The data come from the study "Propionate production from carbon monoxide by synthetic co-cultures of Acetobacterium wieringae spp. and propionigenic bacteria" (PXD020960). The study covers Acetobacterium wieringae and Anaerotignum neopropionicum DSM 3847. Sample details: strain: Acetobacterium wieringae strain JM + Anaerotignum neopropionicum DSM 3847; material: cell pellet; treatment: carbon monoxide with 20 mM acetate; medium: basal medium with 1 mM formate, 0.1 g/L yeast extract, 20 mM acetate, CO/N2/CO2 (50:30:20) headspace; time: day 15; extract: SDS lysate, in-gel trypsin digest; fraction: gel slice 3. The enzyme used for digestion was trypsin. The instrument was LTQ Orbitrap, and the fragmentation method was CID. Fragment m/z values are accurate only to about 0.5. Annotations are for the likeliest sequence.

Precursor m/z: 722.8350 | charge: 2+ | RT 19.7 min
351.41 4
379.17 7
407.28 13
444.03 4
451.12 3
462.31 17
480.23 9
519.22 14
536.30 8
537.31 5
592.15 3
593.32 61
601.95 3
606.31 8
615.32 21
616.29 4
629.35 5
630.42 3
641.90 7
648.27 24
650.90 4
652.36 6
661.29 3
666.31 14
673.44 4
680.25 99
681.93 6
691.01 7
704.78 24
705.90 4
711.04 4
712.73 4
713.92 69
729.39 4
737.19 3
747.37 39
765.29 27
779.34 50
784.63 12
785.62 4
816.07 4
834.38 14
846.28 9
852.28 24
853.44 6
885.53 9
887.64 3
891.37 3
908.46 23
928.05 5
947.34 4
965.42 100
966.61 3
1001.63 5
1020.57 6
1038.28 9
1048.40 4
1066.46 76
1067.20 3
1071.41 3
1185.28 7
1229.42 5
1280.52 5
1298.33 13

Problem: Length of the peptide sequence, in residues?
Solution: 14 amino acid residues.

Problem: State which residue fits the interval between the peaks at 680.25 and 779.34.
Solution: A difference of 99.09 is observed; it matches valine (V), residue mass 99.07.

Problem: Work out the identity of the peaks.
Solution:
407.28  y3
536.30  y4
593.32  y5
680.25  y6
779.34  y7
908.46  y8
965.42  y9
1066.46  y10
1229.42  y11
615.32  y11(2+)
650.90  y12(2+)
379.17  b4
480.23  b5
666.31  b7
765.29  b8
852.28  b9
1038.28  b11
1185.28  b12
1298.33  b13
947.34  y9-H2O
1048.40  y10-H2O
462.31  b5-H2O
648.27  b7-H2O
747.37  b8-H2O
834.38  b9-H2O
1280.52  b13-H2O
519.22  b6-H2O or y4-NH3
713.92  parent-H2O(2+)
853.44  b9 M+1
966.61  y9 M+1

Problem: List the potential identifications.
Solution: SGAYTGEVSGEM[Oxidation]LK (0.99)

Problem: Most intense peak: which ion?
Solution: m/z 965.42 is assigned as y9, that is, the last 9 residues (GEVSGEMLK), charge 1+.

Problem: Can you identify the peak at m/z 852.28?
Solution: The ion observed at m/z 852.28 is b9. It represents the first 9 residues (SGAYTGEVS), charge 1+.

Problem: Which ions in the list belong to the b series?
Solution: b4, b5, b7, b8, b9, b11, b12 and b13.